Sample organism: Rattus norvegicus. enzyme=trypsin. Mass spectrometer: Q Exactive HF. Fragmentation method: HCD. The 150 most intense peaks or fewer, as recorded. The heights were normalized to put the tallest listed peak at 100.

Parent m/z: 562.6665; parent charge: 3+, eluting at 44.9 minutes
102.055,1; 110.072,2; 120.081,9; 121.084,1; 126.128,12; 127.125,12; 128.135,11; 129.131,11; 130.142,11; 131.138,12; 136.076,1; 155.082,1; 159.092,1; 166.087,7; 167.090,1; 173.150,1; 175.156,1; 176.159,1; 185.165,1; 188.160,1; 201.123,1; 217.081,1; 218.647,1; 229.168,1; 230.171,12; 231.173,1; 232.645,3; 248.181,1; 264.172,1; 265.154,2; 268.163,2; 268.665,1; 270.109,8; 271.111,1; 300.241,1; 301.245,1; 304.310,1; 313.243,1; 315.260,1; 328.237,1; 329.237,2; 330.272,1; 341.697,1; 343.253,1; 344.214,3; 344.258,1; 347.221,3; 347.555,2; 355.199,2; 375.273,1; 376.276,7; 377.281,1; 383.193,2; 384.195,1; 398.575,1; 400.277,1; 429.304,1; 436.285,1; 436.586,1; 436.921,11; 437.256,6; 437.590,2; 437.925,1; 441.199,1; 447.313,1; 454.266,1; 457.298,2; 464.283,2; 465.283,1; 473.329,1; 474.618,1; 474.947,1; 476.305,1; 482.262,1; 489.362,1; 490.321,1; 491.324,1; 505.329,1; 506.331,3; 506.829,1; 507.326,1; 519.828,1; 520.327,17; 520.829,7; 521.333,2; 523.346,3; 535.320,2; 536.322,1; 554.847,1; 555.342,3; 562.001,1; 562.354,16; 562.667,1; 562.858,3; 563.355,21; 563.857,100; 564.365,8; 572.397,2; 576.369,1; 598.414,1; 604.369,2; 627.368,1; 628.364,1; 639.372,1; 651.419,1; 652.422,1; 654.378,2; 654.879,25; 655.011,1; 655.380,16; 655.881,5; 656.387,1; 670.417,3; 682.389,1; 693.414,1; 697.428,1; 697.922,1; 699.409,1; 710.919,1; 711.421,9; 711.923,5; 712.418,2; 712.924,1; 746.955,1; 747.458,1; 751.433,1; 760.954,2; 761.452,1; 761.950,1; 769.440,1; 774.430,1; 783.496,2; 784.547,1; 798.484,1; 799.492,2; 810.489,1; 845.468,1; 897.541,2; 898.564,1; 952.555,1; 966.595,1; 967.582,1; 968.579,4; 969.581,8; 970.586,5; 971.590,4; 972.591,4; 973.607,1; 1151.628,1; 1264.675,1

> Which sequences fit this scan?
[+229.1629]-PHAFK[+229.1629]PGDLVF [99%]

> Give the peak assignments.
m/z 110.072: imm H
m/z 120.081: imm F
m/z 121.084: imm F+i
m/z 126.128: reporter
m/z 127.125: reporter
m/z 128.135: reporter
m/z 129.131: reporter
m/z 130.142: reporter
m/z 131.138: reporter
m/z 166.087: y1
m/z 167.090: y1+i
m/z 230.171: cleaved tag
m/z 231.173: cleaved tag+i
m/z 232.645: b2^2
m/z 265.154: y2
m/z 268.163: b3^2
m/z 268.665: b3^2+i
m/z 270.109: PGD internal
m/z 271.111: PGD internal+i
m/z 341.697: b4^2
m/z 383.193: PGDL internal
m/z 384.195: PGDL internal+i
m/z 436.285: a2
m/z 464.283: b2
m/z 465.283: b2+i
m/z 482.262: PGDLV internal
m/z 520.327: b5^2
m/z 520.829: b5^2+i
m/z 521.333: b5^2+2i
m/z 535.320: b3
m/z 536.322: b3+i
m/z 562.667: precursor^3
m/z 576.369: AFK[+229.1629] internal
m/z 627.368: K[+229.1629]PGD internal
m/z 654.879: b8^2
m/z 655.380: b8^2+i
m/z 655.881: b8^2+2i
m/z 656.387: b8^2+3i
m/z 682.389: b4
m/z 711.421: b9^2
m/z 711.923: b9^2+i
m/z 760.954: b10^2
m/z 761.452: b10^2+i
m/z 761.950: b10^2+2i